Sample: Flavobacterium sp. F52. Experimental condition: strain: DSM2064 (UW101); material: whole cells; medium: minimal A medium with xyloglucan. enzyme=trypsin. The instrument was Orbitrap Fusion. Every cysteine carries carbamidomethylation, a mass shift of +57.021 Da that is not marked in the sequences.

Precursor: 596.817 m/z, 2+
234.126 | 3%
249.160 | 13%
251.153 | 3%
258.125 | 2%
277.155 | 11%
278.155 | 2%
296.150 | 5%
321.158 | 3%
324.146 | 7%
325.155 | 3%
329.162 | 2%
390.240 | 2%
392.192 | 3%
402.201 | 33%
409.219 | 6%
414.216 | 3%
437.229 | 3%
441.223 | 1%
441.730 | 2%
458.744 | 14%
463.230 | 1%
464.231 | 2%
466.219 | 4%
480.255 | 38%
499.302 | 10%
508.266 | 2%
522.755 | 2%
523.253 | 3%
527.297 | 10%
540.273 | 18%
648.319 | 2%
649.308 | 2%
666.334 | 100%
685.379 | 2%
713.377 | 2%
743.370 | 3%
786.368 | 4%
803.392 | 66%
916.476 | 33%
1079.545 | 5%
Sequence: IYLHWAAYR
Reliability: high, 99%
PTMs: none
Formula: C59H81N15O12
Calculated mass: 1191.6189 Da
Measured neutral mass: 1191.619 Da
Assignments:
249.160  a2
258.125  internal WA
277.155  b2
296.150  internal HW-CO
321.158  y2-NH3
324.146  internal HW
325.155  y5-NH3++
329.162  internal WAA
390.240  b3
392.192  y3-NH3
402.201  y6++
409.219  y3
414.216  internal YLH
437.229  internal LHW
458.744  y7++
463.230  y4-NH3
466.219  internal HWAA
480.255  y4
499.302  a4
508.266  internal LHWA
527.297  b4
540.273  y8++
649.308  y5-NH3
666.334  y5
685.379  a5
713.377  b5
786.368  y6-NH3
803.392  y6
916.476  y7
1079.545  y8